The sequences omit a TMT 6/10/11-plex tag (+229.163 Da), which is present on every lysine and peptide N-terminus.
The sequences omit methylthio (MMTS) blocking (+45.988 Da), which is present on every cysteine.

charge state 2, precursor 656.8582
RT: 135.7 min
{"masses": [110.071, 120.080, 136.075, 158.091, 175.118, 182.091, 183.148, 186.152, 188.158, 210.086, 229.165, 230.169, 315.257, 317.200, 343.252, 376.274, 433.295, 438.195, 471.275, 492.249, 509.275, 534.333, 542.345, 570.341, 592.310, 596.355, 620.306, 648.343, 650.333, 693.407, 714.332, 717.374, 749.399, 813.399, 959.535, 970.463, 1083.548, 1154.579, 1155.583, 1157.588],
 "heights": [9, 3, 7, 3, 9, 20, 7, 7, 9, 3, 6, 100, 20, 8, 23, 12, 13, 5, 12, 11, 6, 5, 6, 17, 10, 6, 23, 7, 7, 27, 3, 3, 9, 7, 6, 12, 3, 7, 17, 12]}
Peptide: LCQPYGK (0.99)
Mods: only the fixed ones
Error: -5.1 ppm
Cleavages seen: 6 of 6
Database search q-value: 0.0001
Measured neutral mass: 1311.702 Da
Marked peaks:
- imm. Y, 136.075
- tag ion, 230.169
- a(1), 315.257
- b(1), 343.252
- y(1), 376.274
- y(2), 433.295
- b(2), 492.249
- a(3), 592.310
- y(3), 596.355
- b(3), 620.306
- prec-NH3 2+, 648.343
- y(4), 693.407
- y(6), 970.463

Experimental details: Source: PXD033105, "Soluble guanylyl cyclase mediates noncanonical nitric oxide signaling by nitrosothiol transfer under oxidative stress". Species listed for the study: Mus musculus and Rattus norvegicus. Protein digestion was performed with trypsin. The peptides were measured on Q Exactive HF.